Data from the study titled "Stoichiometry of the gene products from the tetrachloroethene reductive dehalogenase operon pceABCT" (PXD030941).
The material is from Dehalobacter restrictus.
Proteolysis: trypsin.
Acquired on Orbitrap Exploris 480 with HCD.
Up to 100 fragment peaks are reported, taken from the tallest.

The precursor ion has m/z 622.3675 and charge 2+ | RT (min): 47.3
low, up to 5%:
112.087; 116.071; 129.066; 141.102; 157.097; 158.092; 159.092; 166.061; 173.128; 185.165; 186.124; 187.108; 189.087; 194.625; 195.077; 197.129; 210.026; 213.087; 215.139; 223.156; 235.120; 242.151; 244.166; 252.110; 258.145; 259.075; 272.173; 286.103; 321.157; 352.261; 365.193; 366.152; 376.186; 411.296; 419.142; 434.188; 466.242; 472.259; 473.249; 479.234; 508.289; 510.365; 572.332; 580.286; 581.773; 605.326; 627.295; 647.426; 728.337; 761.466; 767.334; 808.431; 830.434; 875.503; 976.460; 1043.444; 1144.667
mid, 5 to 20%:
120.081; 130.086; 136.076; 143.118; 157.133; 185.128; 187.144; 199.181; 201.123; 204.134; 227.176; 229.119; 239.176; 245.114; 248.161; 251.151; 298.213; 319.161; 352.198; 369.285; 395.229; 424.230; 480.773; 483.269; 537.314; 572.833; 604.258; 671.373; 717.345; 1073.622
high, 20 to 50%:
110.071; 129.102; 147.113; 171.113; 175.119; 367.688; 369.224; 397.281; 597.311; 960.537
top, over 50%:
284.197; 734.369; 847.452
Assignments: 175.119 y1 +R, 272.173 y2 +P, 369.224 y3 +P, 483.269 y4 +N, 597.311 y5 +N, 734.369 y6 +H, 367.688 y6++, 847.452 y7 +L, 424.230 y7++, 960.537 y8 +I, 480.773 y8++, 1073.622 y9 +I, 537.314 y9++, 1144.667 y10 +A, 572.833 y10++, 171.113 b2 +VA, 284.197 b3 +I, 397.281 b4 +I, 510.365 b5 +L, 647.426 b6 +H, 761.466 b7 +N, 875.503 b8 +N, 158.092 y1-NH3, 352.198 y3-NH3, 466.242 y4-NH3, 580.286 y5-NH3, 717.345 y6-NH3, 830.434 y7-NH3, 472.259 y8-NH3++, 143.118 a2, 369.285 a4, 157.133 internal-AI-CO, 185.128 internal-AI, 199.181 internal-II-CO, 223.156 internal-LH-CO, 227.176 internal-II, 251.151 internal-LH, 252.110 internal-HN, 298.213 internal-AII, 365.193 internal-LHN, 366.152 internal-HNN, 411.296 internal-AIIL, 479.234 internal-LHNN, 110.071 immonium H, 112.087 immonium R-NH3
Putative IDs:
- VAIILHNNPPR	0.99
Mods: none; Molecular formula: C56H94N18O14; Share of listed intensity explained: 70%; Cleavages seen: 10 of 10; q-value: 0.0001; Source protein: Cobaltochelatase subunit CobN (cobN, A0A857DGR8); Species: Dehalobacter restrictus; Neutral mass: 1242.720 Da